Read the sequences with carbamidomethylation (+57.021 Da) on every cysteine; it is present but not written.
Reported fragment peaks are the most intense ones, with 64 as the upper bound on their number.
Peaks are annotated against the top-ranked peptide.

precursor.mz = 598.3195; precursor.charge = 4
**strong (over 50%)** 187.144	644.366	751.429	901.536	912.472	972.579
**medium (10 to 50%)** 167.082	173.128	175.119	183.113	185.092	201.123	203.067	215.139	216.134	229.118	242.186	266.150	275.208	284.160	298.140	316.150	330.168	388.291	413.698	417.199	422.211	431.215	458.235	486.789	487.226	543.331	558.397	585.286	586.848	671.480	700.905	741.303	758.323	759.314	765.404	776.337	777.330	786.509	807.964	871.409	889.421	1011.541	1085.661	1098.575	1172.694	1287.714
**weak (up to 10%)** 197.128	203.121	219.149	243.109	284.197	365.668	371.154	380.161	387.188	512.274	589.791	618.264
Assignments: {"187.144": "int TI-CO", "972.579": "y9", "644.366": "y12++", "751.429": "y14++", "901.536": "y8", "558.397": "y5", "671.480": "y6", "758.323": "b7-H2O", "215.139": "int TI", "700.905": "y13++", "586.848": "y11++", "776.337": "b7", "388.291": "y3", "1287.714": "y12", "786.509": "y7", "298.140": "int LDS-H2O", "275.208": "y2", "759.314": "b7-NH3", "201.123": "int SL", "216.134": "b2", "1172.694": "y11", "486.789": "y9++", "316.150": "int LDS", "173.128": "int SL-CO", "330.168": "int TLD", "229.118": "int LD", "242.186": "int LK", "1085.661": "y10", "203.067": "int DS", "543.331": "y10++", "183.113": "int SL-H2O", "807.964": "y15++", "871.409": "b8-H2O", "417.199": "int TLDS", "487.226": "b9-NH3++", "889.421": "b8", "458.235": "b4", "243.109": "int NQ", "284.197": "int LGI", "380.161": "b7-NH3++", "197.128": "int TI-H2O", "387.188": "int DSLA", "618.264": "b5"}
Best hit: SKNQCGTITLDSLADDLGILKK
Certainty: very high
Modified residues: only the fixed ones
Molecular formula: C101H176N28O36S
Theoretical neutral mass: 2389.2523 Da
Mass error: -1.4 ppm
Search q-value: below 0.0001
Protein: Uncharacterized protein (NEMVEDRAFT_v1g247874, A7SX05)
Residues: 157-178
Taxon: Nematostella vectensis

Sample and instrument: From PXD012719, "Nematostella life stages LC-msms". The sample under study is from Nematostella vectensis. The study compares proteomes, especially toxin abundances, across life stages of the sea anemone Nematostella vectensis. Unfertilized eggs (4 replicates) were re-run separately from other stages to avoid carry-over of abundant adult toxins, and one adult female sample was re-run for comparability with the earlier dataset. Proteins were cut into peptides with trypsin. Instrument: Q Exactive, HCD.